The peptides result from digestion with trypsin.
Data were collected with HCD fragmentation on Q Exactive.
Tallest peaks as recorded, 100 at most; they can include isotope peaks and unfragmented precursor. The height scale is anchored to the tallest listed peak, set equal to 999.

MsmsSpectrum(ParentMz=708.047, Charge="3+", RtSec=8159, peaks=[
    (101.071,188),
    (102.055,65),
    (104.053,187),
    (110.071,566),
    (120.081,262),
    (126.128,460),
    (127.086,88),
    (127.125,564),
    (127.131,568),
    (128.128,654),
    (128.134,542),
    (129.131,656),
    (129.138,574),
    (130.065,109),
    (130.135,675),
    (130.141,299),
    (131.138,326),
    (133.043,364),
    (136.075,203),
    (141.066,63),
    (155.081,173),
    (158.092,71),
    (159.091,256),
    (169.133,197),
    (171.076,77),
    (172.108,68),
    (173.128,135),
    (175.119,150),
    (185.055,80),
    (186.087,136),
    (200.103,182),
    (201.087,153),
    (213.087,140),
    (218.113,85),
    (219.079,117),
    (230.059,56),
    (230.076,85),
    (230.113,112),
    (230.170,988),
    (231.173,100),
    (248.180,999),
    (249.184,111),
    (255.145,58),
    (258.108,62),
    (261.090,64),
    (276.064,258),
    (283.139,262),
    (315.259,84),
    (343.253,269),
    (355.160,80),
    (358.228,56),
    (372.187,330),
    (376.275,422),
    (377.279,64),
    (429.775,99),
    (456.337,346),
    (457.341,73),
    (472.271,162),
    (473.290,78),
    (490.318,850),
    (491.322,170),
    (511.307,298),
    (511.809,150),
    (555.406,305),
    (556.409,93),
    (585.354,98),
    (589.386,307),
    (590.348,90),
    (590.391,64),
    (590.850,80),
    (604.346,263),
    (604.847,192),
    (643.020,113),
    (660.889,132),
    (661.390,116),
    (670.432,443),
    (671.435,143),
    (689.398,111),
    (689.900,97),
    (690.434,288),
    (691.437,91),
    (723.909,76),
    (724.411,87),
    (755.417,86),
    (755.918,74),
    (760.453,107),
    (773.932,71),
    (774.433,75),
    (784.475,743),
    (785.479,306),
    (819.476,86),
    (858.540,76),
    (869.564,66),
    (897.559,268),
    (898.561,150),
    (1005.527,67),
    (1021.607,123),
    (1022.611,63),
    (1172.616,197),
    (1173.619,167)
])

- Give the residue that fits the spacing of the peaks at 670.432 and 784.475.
  The gap is 114.043, which matches asparagine (N), residue mass 114.043.

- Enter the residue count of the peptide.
  The peptide is 14 residues long.

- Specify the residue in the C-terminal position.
  The residue is lysine (K).

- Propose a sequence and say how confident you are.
  [TMT6plex]-ILVDNLC[Carbamidomethyl]DMETVNK[TMT6plex]
Certainty: 99%

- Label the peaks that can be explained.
  tag ion = 230.170; y2 = 490.318; b5 = 784.475; reporter = 130.135; reporter = 129.131; reporter = 128.128; reporter = 129.138; reporter = 127.131; reporter = 127.125; reporter = 128.134; reporter = 126.128; b4 = 670.432; y1 = 376.275; immonium C(cam) = 133.043; b2 = 456.337; reporter = 131.138; y3 = 589.386; b5 13C = 785.479; b3 = 555.406; reporter = 130.141; y4 = 690.434; b1 = 343.253; b6 = 897.559; b8 = 1172.616; immonium M = 104.053; y2 13C = 491.322; b8 13C = 1173.619; b6 13C = 898.561; b4 13C = 671.435; tag ion 13C = 231.173; b3 13C = 556.409; y4 13C = 691.437; y5 = 819.476; a1 = 315.259; y2-NH3 = 473.290; b2 13C = 457.341; a6 = 869.564; immonium E = 102.055; y1 13C = 377.279; y3 13C = 590.391